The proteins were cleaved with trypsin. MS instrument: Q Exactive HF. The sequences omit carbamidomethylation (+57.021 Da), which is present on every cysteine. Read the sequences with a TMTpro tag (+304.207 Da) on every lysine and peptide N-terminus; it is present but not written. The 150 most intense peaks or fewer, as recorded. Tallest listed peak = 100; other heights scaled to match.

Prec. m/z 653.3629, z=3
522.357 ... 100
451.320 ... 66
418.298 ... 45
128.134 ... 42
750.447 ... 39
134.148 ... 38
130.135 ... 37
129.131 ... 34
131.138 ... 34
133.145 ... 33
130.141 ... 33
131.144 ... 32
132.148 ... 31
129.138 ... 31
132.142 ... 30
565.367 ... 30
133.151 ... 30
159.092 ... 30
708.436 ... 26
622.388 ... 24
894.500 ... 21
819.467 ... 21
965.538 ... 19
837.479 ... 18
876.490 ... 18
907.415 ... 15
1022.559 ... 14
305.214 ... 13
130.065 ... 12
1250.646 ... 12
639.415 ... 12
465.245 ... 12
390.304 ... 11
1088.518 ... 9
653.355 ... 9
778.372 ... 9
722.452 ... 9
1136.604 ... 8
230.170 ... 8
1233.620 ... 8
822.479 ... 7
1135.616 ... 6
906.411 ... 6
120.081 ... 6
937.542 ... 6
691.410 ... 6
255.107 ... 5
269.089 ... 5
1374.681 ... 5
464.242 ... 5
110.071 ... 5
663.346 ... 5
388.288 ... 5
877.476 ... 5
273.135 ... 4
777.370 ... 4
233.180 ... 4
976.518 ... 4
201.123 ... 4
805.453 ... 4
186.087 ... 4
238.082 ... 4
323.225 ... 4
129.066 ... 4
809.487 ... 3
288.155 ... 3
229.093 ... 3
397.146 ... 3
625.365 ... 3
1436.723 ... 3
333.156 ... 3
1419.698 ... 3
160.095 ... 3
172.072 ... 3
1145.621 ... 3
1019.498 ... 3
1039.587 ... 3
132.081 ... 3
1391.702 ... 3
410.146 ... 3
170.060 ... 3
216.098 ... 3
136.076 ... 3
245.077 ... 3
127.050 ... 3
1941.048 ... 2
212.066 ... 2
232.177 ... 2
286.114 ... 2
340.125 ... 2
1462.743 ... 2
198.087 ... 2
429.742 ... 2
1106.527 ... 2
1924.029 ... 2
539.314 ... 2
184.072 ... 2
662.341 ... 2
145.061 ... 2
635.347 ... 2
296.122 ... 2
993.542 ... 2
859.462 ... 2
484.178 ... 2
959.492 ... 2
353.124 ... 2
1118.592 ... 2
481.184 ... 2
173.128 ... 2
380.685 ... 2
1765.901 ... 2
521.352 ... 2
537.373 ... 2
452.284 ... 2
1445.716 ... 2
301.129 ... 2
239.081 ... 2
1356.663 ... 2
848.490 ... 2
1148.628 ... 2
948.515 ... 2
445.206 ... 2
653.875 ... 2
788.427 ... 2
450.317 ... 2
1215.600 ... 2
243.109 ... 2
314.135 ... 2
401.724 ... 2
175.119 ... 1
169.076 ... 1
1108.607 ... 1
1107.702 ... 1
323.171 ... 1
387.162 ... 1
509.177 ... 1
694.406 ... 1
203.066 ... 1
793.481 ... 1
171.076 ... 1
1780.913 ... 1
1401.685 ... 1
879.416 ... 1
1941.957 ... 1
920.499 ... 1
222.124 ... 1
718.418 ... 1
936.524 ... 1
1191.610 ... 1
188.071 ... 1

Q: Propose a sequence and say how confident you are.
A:
1. IFGQSGAGNNWAK (confident)

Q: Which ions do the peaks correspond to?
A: 451.320 y1 | 522.357 y2 | 708.436 y3 | 822.479 y4 | 936.524 y5 | 993.542 y6 | 465.245 y11 3+ | 418.298 b1 | 565.367 b2 | 622.388 b3 | 750.447 b4 | 837.479 b5 | 894.500 b6 | 965.538 b7 | 1022.559 b8 | 1136.604 b9 | 1250.646 b10 | 1436.723 b11 | 691.410 y3-NH3 | 805.453 y4-NH3 | 976.518 y6-NH3 | 1191.610 y9-NH3 | 819.467 b5-H2O | 876.490 b6-H2O | 877.476 b6-NH3 | 948.515 b7-NH3 | 1118.592 b9-H2O | 1233.620 b10-NH3 | 1419.698 b11-NH3 | 390.304 a1 | 537.373 a2 | 722.452 a4 | 809.487 a5 | 937.542 a7 | 1108.607 a9 | 127.050 SG-H2O internal | 129.066 GA internal | 145.061 SG internal | 172.072 GN internal | 186.087 GQ internal | 198.087 QS-H2O internal | 216.098 QS internal | 229.093 NN internal | 243.109 AGN internal | 273.135 NW-CO internal | 286.114 GNN internal | 301.129 NW internal | 333.156 FGQ internal | 120.081 F immonium | 159.092 W immonium | 305.214 tag ion | 128.134 reporter ion | 129.131 reporter ion | 129.138 reporter ion | 130.135 reporter ion | 130.141 reporter ion | 131.138 reporter ion | 131.144 reporter ion | 132.142 reporter ion | 132.148 reporter ion | 133.145 reporter ion | 133.151 reporter ion | 134.148 reporter ion | 160.095 W immonium M+1